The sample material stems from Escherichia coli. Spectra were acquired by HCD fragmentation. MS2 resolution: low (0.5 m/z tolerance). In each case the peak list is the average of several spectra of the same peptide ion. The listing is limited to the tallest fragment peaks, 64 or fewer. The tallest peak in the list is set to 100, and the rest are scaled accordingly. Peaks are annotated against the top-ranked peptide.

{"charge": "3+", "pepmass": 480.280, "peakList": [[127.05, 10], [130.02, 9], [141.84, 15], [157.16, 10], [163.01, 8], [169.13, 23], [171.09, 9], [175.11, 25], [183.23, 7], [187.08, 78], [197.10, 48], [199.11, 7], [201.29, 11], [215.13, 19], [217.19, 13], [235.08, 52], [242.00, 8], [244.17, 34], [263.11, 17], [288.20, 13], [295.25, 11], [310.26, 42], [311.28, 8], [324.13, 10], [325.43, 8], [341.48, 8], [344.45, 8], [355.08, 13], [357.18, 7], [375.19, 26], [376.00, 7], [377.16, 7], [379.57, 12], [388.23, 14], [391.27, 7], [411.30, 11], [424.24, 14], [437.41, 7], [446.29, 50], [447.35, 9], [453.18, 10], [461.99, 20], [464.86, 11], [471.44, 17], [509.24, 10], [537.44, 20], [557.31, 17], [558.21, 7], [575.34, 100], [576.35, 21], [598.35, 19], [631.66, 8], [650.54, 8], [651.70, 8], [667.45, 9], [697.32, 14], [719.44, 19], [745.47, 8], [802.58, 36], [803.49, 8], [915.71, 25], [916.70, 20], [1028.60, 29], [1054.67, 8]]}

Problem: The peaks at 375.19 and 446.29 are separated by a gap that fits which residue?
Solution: Spacing 71.10 -> alanine (A), residue mass 71.04.

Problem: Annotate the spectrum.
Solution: 575.34 (y5), 187.08 (a2), 446.29 (y4), 197.10 (b2-H2O), 802.58 (y8), 1028.60 (y10), 375.19 (y3), 175.11 (y1), 215.13 (b2), 557.31 (y5-H2O), 288.20 (y2), 411.30 (b4), 157.16 (y1-H2O), 447.35 (y4 M+1), 803.49 (y8 M+1), 745.47 (y7), 558.21 (y5-H2O M+1), 376.00 (y3 M+1), 357.18 (y3-H2O)

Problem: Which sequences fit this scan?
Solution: DVPVILGGIEASLR (near certain, 99%)

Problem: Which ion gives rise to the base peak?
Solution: m/z 575.34, ion y5, the last 5 residues (EASLR), charge 1+.

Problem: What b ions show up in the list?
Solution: b2 and b4.

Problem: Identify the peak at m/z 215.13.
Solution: The identity of the m/z 215.13 peak is b2: the first 2 residues (DV), charge 1+.